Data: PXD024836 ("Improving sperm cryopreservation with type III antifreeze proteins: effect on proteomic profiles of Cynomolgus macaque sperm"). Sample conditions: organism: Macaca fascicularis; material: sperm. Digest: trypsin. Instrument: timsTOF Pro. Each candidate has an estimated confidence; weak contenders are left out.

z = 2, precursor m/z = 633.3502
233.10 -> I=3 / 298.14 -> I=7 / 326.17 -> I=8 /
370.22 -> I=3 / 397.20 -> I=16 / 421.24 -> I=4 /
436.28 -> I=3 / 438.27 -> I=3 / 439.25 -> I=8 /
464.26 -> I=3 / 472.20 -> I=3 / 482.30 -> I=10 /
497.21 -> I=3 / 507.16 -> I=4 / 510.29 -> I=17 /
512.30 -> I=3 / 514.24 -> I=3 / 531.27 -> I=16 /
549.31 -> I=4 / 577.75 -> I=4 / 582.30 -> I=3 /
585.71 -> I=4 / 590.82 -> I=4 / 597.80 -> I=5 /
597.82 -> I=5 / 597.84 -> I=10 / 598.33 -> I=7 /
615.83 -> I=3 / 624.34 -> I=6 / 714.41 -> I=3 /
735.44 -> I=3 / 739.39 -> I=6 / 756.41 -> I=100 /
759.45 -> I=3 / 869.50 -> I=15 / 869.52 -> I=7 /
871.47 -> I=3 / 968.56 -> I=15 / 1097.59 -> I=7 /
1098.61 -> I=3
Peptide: APEVLPKPQMR, almost certain
PTMs: none
Theoretical neutral mass: 1264.6962 Da
Precursor error: -8.2 ppm
Share of listed intensity explained: 74%
Cleavages seen: 6 of 10
Precursor neutral mass: 1264.686 Da
Order not shown by the fragments: P6-K7, P8-R11
Fragment ions: 756.41 = y6, 510.29 = b5, 531.27 = y4, 397.20 = b4, 968.56 = y8, 869.50 = y7, 597.84 = y10(2+), 482.30 = a5, 326.17 = internal PEV, 1097.59 = y9, 298.14 = b3, 739.39 = y6-NH3, 624.34 = prec-H2O(2+), 549.31 = y9(2+), 514.24 = y4-NH3, 582.30 = internal PKPQM, 735.44 = b7